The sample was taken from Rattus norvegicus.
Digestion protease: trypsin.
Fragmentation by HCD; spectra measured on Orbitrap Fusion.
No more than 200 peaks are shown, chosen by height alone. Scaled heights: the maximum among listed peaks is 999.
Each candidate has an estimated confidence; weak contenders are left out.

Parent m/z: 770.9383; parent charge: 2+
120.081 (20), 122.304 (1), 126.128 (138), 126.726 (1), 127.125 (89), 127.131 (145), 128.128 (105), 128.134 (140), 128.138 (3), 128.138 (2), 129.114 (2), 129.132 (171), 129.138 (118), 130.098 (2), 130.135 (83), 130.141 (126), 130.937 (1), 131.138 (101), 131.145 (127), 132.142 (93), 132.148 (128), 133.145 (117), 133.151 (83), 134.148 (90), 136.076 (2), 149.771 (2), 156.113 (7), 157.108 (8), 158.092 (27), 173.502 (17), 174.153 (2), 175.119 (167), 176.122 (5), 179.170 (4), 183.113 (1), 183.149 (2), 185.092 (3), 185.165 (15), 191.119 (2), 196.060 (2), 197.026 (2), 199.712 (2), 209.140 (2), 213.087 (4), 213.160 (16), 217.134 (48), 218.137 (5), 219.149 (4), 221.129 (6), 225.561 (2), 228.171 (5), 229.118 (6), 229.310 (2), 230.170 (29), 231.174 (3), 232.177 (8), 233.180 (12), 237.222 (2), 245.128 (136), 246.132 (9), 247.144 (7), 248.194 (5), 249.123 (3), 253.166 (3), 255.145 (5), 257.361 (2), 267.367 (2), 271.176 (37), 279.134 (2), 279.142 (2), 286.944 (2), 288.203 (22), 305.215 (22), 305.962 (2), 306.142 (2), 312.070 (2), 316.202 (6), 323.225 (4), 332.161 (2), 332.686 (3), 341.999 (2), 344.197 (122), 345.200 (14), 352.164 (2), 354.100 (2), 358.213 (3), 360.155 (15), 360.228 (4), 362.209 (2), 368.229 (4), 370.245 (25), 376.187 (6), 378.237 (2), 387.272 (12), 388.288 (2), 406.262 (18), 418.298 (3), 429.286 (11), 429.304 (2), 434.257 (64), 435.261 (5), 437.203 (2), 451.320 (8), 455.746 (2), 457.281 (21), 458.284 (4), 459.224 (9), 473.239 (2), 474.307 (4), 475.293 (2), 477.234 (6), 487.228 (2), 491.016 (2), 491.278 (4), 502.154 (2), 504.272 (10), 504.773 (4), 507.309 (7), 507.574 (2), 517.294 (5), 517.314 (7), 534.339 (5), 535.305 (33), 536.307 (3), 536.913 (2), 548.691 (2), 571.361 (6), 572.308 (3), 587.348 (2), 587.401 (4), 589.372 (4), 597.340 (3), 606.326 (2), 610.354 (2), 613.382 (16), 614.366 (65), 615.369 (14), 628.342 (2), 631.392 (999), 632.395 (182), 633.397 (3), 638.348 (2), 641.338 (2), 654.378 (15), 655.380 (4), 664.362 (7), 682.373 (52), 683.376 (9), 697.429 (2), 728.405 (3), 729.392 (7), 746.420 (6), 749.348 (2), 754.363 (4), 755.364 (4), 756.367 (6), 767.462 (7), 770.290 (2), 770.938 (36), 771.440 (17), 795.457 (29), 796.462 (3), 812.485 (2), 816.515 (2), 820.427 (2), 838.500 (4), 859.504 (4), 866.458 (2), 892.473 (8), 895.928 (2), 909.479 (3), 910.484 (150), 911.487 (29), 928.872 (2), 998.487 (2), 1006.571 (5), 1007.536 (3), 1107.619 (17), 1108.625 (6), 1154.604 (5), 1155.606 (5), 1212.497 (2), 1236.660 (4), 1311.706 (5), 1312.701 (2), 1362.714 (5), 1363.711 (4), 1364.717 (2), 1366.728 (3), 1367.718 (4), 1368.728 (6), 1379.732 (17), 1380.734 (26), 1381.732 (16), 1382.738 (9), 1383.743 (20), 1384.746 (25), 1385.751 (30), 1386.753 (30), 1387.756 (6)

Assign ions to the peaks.
175.119 -> y1, 288.203 -> y2, 387.272 -> y3, 534.339 -> y4, 631.392 -> y5, 316.202 -> y5²⁺, 746.420 -> y6, 859.504 -> y7, 1006.571 -> y8, 1107.619 -> y9, 434.257 -> b1, 535.305 -> b2, 682.373 -> b3, 795.457 -> b4, 910.484 -> b5, 1007.536 -> b6, 1154.604 -> b7, 157.108 -> y1-H2O, 158.092 -> y1-NH3, 271.176 -> y2-NH3, 370.245 -> y3-NH3, 517.314 -> y4-NH3, 614.366 -> y5-NH3, 728.405 -> y6-H2O, 729.392 -> y6-NH3, 517.294 -> b2-H2O, 664.362 -> b3-H2O, 892.473 -> b5-H2O, 406.262 -> a1, 507.309 -> a2, 654.378 -> a3, 767.462 -> a4, 770.938 -> parent²⁺, 185.092 -> int. DP-CO, 185.165 -> int. VL-CO, 213.087 -> int. DP, 213.160 -> int. VL, 217.134 -> int. PF-CO, 219.149 -> int. FV-CO, 221.129 -> int. TF-CO, 229.118 -> int. LD, 245.128 -> int. PF, 247.144 -> int. FV, 249.123 -> int. TF, 344.197 -> int. PFV, 360.155 -> int. DPF, 360.228 -> int. FVL, 362.209 -> int. TFL, 376.187 -> int. FLD, 457.281 -> int. PFVL, 459.224 -> int. DPFV, 473.239 -> int. FLDP, 477.234 -> int. TFLD, 120.081 -> F immonium, 129.114 -> R immonium, 305.215 -> tag ion, 126.128 -> tag reporter, 127.125 -> tag reporter, 127.131 -> tag reporter, 128.128 -> tag reporter, 128.134 -> tag reporter, 128.138 -> tag reporter, 128.138 -> tag reporter, 129.132 -> tag reporter, 129.138 -> tag reporter, 130.135 -> tag reporter, 130.141 -> tag reporter, 131.138 -> tag reporter, 131.145 -> tag reporter, 132.142 -> tag reporter, 132.148 -> tag reporter, 133.145 -> tag reporter, 133.151 -> tag reporter, 134.148 -> tag reporter, 176.122 -> y1+i, 218.137 -> int. PF-CO+i, 246.132 -> int. PF+i, 345.200 -> int. PFV+i, 435.261 -> b1+i, 458.284 -> int. PFVL+i, 536.307 -> b2+i, 615.369 -> y5-NH3+i, 632.395 -> y5+i, 633.397 -> y5+2i, 655.380 -> a3+i, 683.376 -> b3+i, 771.440 -> parent²⁺+i, 796.462 -> b4+i, 911.487 -> b5+i, 1108.625 -> y9+i, 1155.606 -> b7+i

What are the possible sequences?
[TMTpro]-ETFLDPFVLR, secure, 99%

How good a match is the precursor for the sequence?
theoretical_mz=770.9384; error=-0.1 ppm.

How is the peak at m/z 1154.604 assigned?
The peak at m/z 1154.604 comes from b7, that is, the first 7 residues (ETFLDPF), charge 1+.

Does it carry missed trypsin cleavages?
No missed cleavages.